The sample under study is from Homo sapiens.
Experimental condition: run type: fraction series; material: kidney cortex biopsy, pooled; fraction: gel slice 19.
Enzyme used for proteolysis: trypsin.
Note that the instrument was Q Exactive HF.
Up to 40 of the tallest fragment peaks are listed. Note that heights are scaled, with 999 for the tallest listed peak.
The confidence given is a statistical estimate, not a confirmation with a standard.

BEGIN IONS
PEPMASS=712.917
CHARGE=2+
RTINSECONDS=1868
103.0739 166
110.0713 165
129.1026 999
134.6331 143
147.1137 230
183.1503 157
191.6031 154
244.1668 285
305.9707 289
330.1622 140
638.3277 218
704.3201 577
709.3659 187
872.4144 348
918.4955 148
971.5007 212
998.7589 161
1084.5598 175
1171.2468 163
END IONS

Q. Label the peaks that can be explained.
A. 110.0713 (Imm-H); 129.1026 (y1-18); 147.1137 (y1); 244.1668 (y2); 638.3277 (y5); 709.3659 (y6); 971.5007 (y8)

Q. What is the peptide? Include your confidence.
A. KVLIVYAHQEPK [0.99]